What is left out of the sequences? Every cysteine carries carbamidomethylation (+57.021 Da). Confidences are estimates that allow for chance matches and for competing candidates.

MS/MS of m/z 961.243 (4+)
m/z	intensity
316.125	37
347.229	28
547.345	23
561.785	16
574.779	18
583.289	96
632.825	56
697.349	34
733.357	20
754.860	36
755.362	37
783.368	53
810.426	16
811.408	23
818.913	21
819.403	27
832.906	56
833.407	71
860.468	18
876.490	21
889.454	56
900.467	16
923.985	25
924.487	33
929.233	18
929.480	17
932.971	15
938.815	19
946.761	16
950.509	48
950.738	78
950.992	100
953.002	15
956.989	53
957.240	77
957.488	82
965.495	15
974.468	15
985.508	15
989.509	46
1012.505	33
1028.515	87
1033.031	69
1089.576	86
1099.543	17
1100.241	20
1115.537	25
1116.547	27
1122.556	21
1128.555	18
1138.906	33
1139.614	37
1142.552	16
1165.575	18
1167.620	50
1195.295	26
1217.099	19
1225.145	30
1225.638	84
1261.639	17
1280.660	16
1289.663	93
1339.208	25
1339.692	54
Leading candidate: (carb)-SQGLDSRLQHVEDGVLSMQVASARQTESLESLLSK (confidence 99%)
Chemical formula: C159H269N49O59S
Bonds covered: 18 of 34
From protein: Cytoskeleton-associated protein 4 (CKAP4, Q07065)
Protein positions: 406-440
Protein's organism: Homo sapiens
Measured neutral mass: 3840.943 Da
Residues whose order the peaks leave open: S1-Q2, L4-D5, S6-L8, Q19-V20, A21-E27, S28-E30, S31-L32, L33-K35
Fragment ions: 347.23: y_3, 547.35: y_5, 876.49: y_8, 810.43: y_15²⁺, 923.99: y_17²⁺, 989.51: y_18²⁺, 1033.03: y_19²⁺, 1089.58: y_20²⁺, 1167.62: y_22²⁺, 1225.15: y_23²⁺, 1289.66: y_24²⁺, 1339.21: y_25²⁺, 938.82: y_26³⁺, 1100.24: y_30³⁺, 1195.30: y_33³⁺, 316.13: b_3, 900.47: b_8, 1028.52: b_9, 1165.58: b_10, 583.29: b_10²⁺, 632.83: b_11²⁺, 697.35: b_12²⁺, 754.86: b_13²⁺, 783.37: b_14²⁺, 832.91: b_15²⁺, 889.45: b_16²⁺, 932.97: b_17²⁺, 1280.66: y_24-H2O²⁺, 574.78: b_10-NH3²⁺, 956.99: prec-NH3⁴⁺, 755.36: b_13²⁺ iso1, 833.41: b_15²⁺ iso1, 924.49: y_17²⁺ iso1, 957.24: prec-NH3⁴⁺ iso1, 957.49: prec-NH3⁴⁺ iso2, 1225.64: y_23²⁺ iso1

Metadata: The biological material was derived from Homo sapiens. Experimental condition: strain: U2OS; treatment: hydroxyurea; time: 24 h; extract: His10-SUMO-2 conjugate purification (denaturing). The proteins had been digested by trypsin. Fragmented using HCD.